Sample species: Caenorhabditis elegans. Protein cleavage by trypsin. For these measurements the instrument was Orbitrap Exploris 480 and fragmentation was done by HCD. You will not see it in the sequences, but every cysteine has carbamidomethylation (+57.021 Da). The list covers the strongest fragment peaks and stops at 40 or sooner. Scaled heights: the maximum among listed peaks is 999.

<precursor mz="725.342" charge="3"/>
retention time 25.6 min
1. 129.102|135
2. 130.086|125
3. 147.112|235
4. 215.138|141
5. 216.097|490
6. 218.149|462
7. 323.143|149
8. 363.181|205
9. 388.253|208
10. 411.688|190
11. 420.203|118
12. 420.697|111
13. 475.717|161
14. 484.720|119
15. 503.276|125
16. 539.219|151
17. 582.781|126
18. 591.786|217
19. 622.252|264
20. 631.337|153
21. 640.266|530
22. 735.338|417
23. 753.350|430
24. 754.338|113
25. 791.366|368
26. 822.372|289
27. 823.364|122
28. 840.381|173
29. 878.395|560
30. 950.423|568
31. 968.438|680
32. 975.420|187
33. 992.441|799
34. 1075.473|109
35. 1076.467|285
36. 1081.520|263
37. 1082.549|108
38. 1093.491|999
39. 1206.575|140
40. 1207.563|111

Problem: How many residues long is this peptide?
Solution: It has 20 residues.

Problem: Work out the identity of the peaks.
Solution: 147.112 (y(1)), 218.149 (y(2)), 388.253 (y(4)), 503.276 (y(5)), 631.337 (y(6)), 791.366 (y(7)), 878.395 (y(8)), 992.441 (y(9)), 1093.491 (y(10)), 1206.575 (y(11)), 323.143 (b(3)), 539.219 (b(5)), 640.266 (b(6)), 753.350 (b(7)), 840.381 (b(8)), 420.697 (b(8)^2), 968.438 (b(9)), 484.720 (b(9)^2), 1081.520 (b(10)), 591.786 (b(11)^2), 129.102 (y(1)-18), 130.086 (y(1)-17), 975.420 (y(9)-17), 1075.473 (y(10)-18), 1076.467 (y(10)-17), 622.252 (b(6)-18), 735.338 (b(7)-18), 822.372 (b(8)-18), 823.364 (b(8)-17), 411.688 (b(8)-18^2), 950.423 (b(9)-18), 475.717 (b(9)-18^2), 582.781 (b(11)-18^2), 215.138 (internal-TI), 216.097 (internal-SQ)

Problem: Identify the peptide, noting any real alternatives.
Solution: {"NAHSETISQITNSCQDAVAK": 0.99}

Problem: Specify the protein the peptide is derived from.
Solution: Kinetochore protein Nuf2 homolog (him-10, Q21952), residues 401 to 420.

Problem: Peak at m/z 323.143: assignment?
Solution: The peak at m/z 323.143 comes from b(3), that is, the first 3 residues (NAH), charge 1+.

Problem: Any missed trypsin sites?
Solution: No missed sites.

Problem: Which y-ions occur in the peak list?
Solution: y1, y2, y4, y5, y6, y7, y8, y9, y10 and y11.